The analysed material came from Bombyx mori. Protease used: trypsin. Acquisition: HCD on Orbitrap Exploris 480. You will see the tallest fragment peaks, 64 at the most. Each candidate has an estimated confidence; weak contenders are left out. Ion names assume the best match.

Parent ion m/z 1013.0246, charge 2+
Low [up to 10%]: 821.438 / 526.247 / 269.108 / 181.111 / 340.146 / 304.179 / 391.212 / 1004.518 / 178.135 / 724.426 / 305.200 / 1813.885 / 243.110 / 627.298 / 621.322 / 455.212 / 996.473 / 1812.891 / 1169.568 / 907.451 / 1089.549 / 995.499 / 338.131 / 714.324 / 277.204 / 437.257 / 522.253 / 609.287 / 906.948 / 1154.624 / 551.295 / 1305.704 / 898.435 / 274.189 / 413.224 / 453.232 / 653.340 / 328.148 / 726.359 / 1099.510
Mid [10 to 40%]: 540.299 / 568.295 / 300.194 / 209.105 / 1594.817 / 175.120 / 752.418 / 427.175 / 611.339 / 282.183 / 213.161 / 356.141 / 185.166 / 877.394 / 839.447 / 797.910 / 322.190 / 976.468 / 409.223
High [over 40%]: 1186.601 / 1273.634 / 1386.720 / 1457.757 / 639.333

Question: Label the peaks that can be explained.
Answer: 1186.601 [y9], 1273.634 [y10], 1386.720 [y11], 1457.757 [y12], 639.333 [b6], 540.299 [a5], 568.295 [b5], 300.194 [b3], 209.105 [HA internal], 1594.817 [y13], 175.120 [y1], 752.418 [b7], 427.175 [SMHA internal], 611.339 [a6], 282.183 [b3-H2O], 213.161 [b2], 356.141 [SMH internal], 185.166 [a2], 877.394 [y6], 839.447 [b8], 797.910 [y13 2+], 322.190 [HAL internal], 976.468 [y7], 409.223 [HALS internal], 821.438 [b8-H2O], 269.108 [MH internal], 181.111 [HA-CO internal], 340.146 [MHA internal], 1004.518 [prec-NH3 2+], 724.426 [a7], 1813.885 [y15 isotope], 621.322 [b6-H2O], 455.212 [VSMH internal], 1812.891 [y15], 1169.568 [y9-NH3], 907.451 [y15 2+ isotope], 1089.549 [y8], 338.131 [SMH-H2O internal], 714.324 [y5], 437.257 [y3], 906.948 [y15 2+], 551.295 [y4], 898.435 [y15-NH3 2+], 274.189 [y2], 413.224 [b4-H2O], 453.232 [MHAL internal]

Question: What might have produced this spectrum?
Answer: IVSMHALSPIVYM[+31.9898]NYVR
Estimated probability: 90%
Other candidates: none close

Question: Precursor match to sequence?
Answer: The m/z should be 1013.0184 in theory, so the error is +6.1 ppm.

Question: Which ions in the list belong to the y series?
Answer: y1, y2, y3, y4, y5, y6, y7, y8, y9, y10, y11, y12, y13 and y15.

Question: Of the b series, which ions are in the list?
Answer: b2, b3, b5, b6, b7 and b8.